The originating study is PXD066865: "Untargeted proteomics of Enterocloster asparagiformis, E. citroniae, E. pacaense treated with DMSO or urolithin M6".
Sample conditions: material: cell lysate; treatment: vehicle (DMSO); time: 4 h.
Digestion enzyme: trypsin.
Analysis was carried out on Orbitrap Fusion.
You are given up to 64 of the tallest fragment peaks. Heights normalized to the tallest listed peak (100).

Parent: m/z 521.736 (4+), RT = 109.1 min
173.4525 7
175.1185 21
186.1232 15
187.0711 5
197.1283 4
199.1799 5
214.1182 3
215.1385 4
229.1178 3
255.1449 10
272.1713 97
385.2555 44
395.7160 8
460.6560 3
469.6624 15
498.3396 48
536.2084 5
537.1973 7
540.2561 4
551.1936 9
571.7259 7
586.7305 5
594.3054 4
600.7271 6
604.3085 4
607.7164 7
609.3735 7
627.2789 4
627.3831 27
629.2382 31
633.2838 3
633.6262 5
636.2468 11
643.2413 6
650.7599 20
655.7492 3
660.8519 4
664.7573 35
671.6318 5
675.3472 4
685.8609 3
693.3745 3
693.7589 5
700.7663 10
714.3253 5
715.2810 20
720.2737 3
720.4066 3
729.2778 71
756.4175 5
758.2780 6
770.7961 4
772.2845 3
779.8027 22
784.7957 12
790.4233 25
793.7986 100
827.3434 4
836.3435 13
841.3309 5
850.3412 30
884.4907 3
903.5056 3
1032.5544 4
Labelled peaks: 175.1185 -> y1 +R, 272.1713 -> y2 +P, 385.2555 -> y3 +I, 498.3396 -> y4 +L, 627.3831 -> y5 +E, 756.4175 -> y6 +E, 884.4907 -> y8 +GA, 714.3253 -> y13++, 187.0711 -> b2 +AD, 255.1449 -> y2-NH3, 609.3735 -> y5-H2O
Likeliest peptide: ADEAQAAGADYVGAEELIPR plus a calcium ion in place of two protons (+37.947 Da), site not determined
Chance of being right: 0.40
Not ruled out: none close